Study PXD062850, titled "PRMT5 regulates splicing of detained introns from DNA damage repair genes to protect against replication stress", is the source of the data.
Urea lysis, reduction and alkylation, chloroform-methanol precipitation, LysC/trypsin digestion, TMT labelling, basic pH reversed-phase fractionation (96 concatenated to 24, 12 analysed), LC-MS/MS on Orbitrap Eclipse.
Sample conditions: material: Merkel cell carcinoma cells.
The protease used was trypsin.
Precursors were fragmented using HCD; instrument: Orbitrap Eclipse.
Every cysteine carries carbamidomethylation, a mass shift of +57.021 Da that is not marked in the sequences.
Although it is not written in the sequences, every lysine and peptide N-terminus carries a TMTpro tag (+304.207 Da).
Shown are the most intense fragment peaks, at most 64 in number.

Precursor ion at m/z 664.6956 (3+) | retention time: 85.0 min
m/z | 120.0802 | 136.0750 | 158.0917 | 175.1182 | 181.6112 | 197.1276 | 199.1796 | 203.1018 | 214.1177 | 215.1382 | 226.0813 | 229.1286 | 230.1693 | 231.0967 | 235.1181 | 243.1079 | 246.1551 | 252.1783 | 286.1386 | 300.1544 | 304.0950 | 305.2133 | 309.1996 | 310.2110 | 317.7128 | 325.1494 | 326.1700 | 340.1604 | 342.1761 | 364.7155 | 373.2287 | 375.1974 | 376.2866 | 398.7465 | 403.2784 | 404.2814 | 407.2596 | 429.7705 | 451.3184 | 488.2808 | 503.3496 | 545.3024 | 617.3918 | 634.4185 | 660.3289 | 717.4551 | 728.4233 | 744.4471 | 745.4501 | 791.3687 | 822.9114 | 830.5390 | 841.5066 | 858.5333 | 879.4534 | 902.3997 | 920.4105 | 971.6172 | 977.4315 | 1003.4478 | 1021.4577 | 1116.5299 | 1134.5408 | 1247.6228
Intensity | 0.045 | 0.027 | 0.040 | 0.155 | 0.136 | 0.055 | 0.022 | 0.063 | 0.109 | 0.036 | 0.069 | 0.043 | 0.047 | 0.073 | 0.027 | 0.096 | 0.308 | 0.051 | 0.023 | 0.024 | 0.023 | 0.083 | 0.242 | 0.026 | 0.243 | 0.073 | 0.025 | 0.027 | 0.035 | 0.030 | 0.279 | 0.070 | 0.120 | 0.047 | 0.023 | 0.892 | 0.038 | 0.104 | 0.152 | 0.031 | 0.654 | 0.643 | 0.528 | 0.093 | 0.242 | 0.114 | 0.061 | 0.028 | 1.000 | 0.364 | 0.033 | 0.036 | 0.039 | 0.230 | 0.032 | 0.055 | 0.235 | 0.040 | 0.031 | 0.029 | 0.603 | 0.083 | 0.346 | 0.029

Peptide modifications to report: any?
No reportable modification.

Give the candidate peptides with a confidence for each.
- VVNQLLTEMDGLEAR (0.99)

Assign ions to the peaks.
158.0917 (y1-17), 175.1182 (y1), 197.1276 (int(LT-18)), 203.1018 (int(TE-28)), 214.1177 (int(VN)), 215.1382 (int(LT)), 229.1286 (y2-17), 231.0967 (int(TE)), 243.1079 (int(NQ)), 246.1551 (y2), 286.1386 (int(DGL)), 300.1544 (int(GLE)), 304.0950 (int(MDG)), 305.2133 (whole tag), 342.1761 (int(VNQ)), 375.1974 (y3), 376.2866 (a1), 404.2814 (b1), 488.2808 (y4), 503.3496 (b2), 545.3024 (y5), 617.3918 (b3), 660.3289 (y6), 717.4551 (a4), 728.4233 (b4-17), 745.4501 (b4), 791.3687 (y7), 830.5390 (a5), 841.5066 (b5-17), 858.5333 (b5), 902.3997 (y8-18), 920.4105 (y8), 971.6172 (b6), 1003.4478 (y9-18), 1021.4577 (y9), 1116.5299 (y10-18), 1134.5408 (y10), 1247.6228 (y11)

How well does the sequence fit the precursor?
Calculated m/z: 664.6967; error: -1.6 ppm.

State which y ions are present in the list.
y1, y2, y3, y4, y5, y6, y7, y8, y9, y10 and y11.